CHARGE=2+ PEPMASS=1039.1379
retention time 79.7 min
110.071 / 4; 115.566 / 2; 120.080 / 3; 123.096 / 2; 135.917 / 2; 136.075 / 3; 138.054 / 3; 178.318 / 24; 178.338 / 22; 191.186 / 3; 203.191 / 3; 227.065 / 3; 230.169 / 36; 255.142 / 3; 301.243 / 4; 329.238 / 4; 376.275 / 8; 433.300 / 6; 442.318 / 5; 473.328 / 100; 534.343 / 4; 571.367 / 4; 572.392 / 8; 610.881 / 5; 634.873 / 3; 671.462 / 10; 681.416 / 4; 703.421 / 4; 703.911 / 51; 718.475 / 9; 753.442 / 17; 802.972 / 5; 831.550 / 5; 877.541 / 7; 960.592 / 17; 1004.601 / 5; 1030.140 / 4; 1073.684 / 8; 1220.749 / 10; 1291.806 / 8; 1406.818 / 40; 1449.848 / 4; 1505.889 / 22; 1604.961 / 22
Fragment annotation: 376.275 y1 +K(+229.16), 473.328 y2 +P, 572.392 y3 +V, 671.462 y4 +V, 1004.601 y7 +FAD, 718.475 b2 +(+229.16)-MK(+229.16), 831.550 b3 +I, 960.592 b4 +E, 1073.684 b5 +L, 1220.749 b6 +F, 610.881 b6++, 1291.806 b7 +A, 1406.818 b8 +D, 703.911 b8++, 1505.889 b9 +V, 753.442 b9++, 1604.961 b10 +V, 802.972 b10++, 1030.140 parent-H2O++, 120.080 imm. F, 230.169 tag ion
Best hit: (+229.16)-MK(+229.16)IELFADVVPK(+229.16) (near certain, 99%)
Modified residues: a TMT 6/10/11-plex tag on the N-terminus, a TMT 6/10/11-plex tag on K2 and a TMT 6/10/11-plex tag on K12; Molecular formula: C89[13C]12H168N17[15N]3O23S; Calculated mass: 2076.2626 Da; Error: -0.6 ppm; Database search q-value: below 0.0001; Neutral mass: 2076.261 Da

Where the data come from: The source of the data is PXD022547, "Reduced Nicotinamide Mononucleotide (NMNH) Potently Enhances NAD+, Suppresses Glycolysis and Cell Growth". The sample was taken from Homo sapiens. The study tests whether reduced nicotinamide mononucleotide (NMNH) raises NAD+ and NADH more strongly than NMN and how it affects glycolysis, the TCA cycle and cell growth. Proteomics of human cultured cells treated with NMNH or control used TMT sixplex labelling, so each run holds a mix of conditions, apparently split into HPLC fractions. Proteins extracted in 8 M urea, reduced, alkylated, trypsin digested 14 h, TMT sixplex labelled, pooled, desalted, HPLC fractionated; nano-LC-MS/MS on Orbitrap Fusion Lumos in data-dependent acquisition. Experimental condition: material: cultured cells. enzyme=trypsin. MS/MS on Orbitrap Fusion Lumos, fragmentation by HCD.